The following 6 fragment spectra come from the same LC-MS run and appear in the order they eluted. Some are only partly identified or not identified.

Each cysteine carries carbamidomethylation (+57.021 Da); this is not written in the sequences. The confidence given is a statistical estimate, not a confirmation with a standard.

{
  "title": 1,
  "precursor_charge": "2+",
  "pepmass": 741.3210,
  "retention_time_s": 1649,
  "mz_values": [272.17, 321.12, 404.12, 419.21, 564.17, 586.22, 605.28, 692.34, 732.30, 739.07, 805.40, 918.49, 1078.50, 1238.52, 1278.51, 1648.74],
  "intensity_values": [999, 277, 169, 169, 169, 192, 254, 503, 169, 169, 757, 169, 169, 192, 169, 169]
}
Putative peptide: DQCCIISGESGAGK [0.90]
Elemental formula: C57H96N18O24S2 | Theoretical neutral mass: 1480.6286 Da | Backbone bonds with an ion: 5 of 13 | Observed mass: 1480.627 Da | Order not shown by the fragments: D1-C3, I6-S7, G8-A12, G13-K14
Fragment ions: y7 at 605.28, y9 at 805.40, y10 at 918.49, y11 at 1078.50, b3 at 404.12, b12 at 1278.51

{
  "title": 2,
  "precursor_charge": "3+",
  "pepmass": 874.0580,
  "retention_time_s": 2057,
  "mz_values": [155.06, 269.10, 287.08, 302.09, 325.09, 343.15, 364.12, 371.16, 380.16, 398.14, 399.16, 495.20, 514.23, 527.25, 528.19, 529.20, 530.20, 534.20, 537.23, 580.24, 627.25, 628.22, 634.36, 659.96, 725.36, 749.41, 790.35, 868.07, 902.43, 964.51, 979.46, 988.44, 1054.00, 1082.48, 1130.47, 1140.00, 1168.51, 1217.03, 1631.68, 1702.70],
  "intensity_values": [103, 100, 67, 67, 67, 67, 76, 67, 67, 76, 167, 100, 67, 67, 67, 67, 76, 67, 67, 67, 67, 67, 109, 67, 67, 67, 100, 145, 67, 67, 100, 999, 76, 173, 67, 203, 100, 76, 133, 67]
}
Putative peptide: VANGDGMPGDEQAENKEEDMTGVVK [0.90]
Elemental formula: C105H170N30O44S2 | Theoretical neutral mass: 2619.1429 Da | Backbone bonds with an ion: 7 of 24 | Observed mass: 2619.152 Da | Order not shown by the fragments: V1-N3, P8-Q12, A13-D19, M20-K25
Fragment ions: y6 at 634.36, y13++ at 725.36, y18++ at 988.44, y20++ at 1082.48, y21++ at 1140.00, y22++ at 1168.51, b6 at 514.23, y18-H2O++ at 979.46, y23-NH3++ at 1217.03, b7-H2O at 627.25, int(GMPG) at 343.15

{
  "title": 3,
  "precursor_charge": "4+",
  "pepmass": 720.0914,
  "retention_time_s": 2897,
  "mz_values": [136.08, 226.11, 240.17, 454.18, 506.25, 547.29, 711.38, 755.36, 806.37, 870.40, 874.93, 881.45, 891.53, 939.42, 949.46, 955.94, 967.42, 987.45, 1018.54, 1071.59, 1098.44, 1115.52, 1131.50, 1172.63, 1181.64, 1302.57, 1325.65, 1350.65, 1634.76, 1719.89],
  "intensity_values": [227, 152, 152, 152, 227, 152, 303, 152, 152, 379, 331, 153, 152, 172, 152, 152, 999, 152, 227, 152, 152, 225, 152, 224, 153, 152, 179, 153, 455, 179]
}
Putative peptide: HFAAELHIVHYNSDLYPDFSTASDK [0.60]
Observed mass: 2876.336 Da
Fragment ions: y7 at 755.36, y8 at 870.40, y9 at 967.42, b9 at 1018.54, b14 at 1634.76, imm Y at 136.08

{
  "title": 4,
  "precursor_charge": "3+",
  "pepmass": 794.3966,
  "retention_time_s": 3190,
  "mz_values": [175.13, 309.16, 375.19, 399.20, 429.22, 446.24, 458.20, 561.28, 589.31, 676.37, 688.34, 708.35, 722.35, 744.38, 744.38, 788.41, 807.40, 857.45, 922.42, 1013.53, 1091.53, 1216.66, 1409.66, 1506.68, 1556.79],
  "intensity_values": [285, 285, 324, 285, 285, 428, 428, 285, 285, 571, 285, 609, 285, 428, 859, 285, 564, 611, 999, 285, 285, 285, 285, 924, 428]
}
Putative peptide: QAPQTVHLPSGETLDVFDAAER [0.90]
Elemental formula: C103H161N29O36 | Theoretical neutral mass: 2380.1659 Da | Backbone bonds with an ion: 7 of 21 | Observed mass: 2380.168 Da | Order not shown by the fragments: Q1-A2, P3-L8, S10-L14, V16-D18, A20-R22
Fragment ions: y3 at 375.19, y4 at 446.24, y7 at 807.40, y8 at 922.42, y13 at 1409.66, y14 at 1506.68, y20++ at 1091.53, b7-H2O at 744.38, b8-H2O at 857.45, b8-H2O++ at 429.22, b15-H2O at 1556.79, int(PQTVHL) at 676.37

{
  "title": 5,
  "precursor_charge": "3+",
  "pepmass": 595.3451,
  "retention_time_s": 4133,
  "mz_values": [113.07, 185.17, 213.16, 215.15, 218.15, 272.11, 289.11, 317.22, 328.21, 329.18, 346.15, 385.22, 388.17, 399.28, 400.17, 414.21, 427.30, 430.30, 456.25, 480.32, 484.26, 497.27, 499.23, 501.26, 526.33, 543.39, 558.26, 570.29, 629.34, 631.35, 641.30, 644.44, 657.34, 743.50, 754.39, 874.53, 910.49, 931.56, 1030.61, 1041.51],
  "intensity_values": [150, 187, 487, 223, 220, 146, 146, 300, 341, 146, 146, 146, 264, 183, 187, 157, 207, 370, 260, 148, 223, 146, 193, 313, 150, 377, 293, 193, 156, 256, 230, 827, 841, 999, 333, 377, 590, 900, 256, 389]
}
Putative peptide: VLVCGAGPVGMVTLLVAK [0.99]
Elemental formula: C80H142N20O21S2 | Theoretical neutral mass: 1783.0100 Da | Backbone bonds with an ion: 11 of 17 | Observed mass: 1783.013 Da | Order not shown by the fragments: V1-L2, V3-G7, A17-K18
Fragment ions: y2 at 218.15, y3 at 317.22, y4 at 430.30, y5 at 543.39, y6 at 644.44, y7 at 743.50, y8 at 874.53, y9 at 931.56, b2 at 213.16, b7 at 657.34, b8 at 754.39, b10 at 910.49, b11 at 1041.51, a2 at 185.17, a7 at 629.34, int(VCGA) at 388.17, int(PVGMV) at 484.26

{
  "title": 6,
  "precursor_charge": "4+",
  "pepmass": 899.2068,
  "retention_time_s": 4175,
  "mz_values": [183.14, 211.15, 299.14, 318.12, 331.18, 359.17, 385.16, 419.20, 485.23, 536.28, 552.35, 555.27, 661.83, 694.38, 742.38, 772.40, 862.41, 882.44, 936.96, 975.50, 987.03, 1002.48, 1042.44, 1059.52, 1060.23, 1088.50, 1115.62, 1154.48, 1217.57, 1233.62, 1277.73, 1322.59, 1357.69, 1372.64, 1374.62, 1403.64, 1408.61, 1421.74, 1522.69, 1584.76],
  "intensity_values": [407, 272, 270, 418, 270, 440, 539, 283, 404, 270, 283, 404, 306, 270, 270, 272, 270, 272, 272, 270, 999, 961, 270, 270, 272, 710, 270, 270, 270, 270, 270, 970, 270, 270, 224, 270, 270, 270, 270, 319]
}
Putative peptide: [-17.0265]-QCIVAHPVNPPYYVPLVELVPHPETAPATMDR [0.90]
Elemental formula: C164H249N41O46S2 | Theoretical neutral mass: 3592.7847 Da | Backbone bonds with an ion: 8 of 31 | Observed mass: 3592.798 Da | Order not shown by the fragments: Q1-I3, V4-N9, P10-Y13, P15-V17, E18-V20, P21-H22, P23-E24, T25-R32
Fragment ions: y8 at 862.41, y10 at 1088.50, y12 at 1322.59, y15+++ at 555.27, y18++ at 987.03, b3 at 385.16, b9 at 1002.48, b13 at 1522.69, b24-H2O++ at 1357.69

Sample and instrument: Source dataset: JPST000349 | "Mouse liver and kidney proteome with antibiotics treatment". Biological source: Mus musculus. The study asks how dysbiosis (altered gut flora, for example after antibiotic treatment) changes protein levels in mouse liver and kidney, focusing on drug-metabolizing enzymes and transporters relevant to pharmacokinetics. Sample conditions: material: kidney. Enzyme used for proteolysis: trypsin. The instrument used was TripleTOF 5600.